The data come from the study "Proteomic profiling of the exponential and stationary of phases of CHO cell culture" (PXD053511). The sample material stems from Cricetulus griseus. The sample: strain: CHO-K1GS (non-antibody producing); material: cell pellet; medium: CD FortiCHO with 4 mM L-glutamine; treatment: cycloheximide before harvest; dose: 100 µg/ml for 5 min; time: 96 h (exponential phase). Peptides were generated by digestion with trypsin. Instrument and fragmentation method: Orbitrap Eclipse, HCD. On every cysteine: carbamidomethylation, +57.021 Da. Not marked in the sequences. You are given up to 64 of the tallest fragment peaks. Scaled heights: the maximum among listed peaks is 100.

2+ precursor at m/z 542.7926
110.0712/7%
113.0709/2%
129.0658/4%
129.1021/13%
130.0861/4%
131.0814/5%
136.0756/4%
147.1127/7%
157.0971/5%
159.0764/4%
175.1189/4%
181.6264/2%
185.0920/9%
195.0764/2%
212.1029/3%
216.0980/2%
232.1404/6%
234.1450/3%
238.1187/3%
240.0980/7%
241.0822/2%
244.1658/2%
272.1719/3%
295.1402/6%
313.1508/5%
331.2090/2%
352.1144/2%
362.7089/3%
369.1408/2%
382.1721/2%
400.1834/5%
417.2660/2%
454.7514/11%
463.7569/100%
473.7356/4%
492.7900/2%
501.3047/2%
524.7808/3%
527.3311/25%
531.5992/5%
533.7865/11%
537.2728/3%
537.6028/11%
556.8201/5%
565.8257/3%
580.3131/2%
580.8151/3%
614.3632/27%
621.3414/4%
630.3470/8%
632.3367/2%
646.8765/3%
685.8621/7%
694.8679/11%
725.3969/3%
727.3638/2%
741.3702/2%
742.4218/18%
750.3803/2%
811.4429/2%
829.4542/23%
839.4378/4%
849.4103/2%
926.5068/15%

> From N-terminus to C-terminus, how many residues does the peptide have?
Length: 11 residues.

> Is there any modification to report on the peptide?
No.

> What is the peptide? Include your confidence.
#1 GTPSQSPVVGR | firm, 99%

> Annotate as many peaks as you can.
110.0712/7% unassigned
113.0709/2% unassigned
129.0658/4% unassigned
129.1021/13% int VG-CO
130.0861/4% unassigned
131.0814/5% a2
136.0756/4% unassigned
147.1127/7% unassigned
157.0971/5% int VG
159.0764/4% b2
175.1189/4% y1
181.6264/2% unassigned
185.0920/9% int PS
195.0764/2% unassigned
212.1029/3% unassigned
216.0980/2% int SQ
232.1404/6% y2
234.1450/3% unassigned
238.1187/3% b3-H2O
240.0980/7% unassigned
241.0822/2% unassigned
244.1658/2% unassigned
272.1719/3% unassigned
295.1402/6% int PSQ-H2O
313.1508/5% int PSQ
331.2090/2% y3
352.1144/2% unassigned
362.7089/3% y7-H2O++
369.1408/2% unassigned
382.1721/2% unassigned
400.1834/5% int PSQS
417.2660/2% unassigned
454.7514/11% y9-H2O++
463.7569/100% y9++
473.7356/4% unassigned
492.7900/2% unassigned
501.3047/2% unassigned
524.7808/3% unassigned
527.3311/25% y5
531.5992/5% unassigned
533.7865/11% parent-H2O++
537.2728/3% unassigned
537.6028/11% unassigned
556.8201/5% unassigned
565.8257/3% unassigned
580.3131/2% unassigned
580.8151/3% unassigned
614.3632/27% y6
621.3414/4% unassigned
630.3470/8% unassigned
632.3367/2% unassigned
646.8765/3% unassigned
685.8621/7% unassigned
694.8679/11% unassigned
725.3969/3% y7-NH3
727.3638/2% unassigned
741.3702/2% unassigned
742.4218/18% y7
750.3803/2% unassigned
811.4429/2% y8-H2O
829.4542/23% y8
839.4378/4% unassigned
849.4103/2% unassigned
926.5068/15% y9

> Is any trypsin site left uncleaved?
No missed cleavages.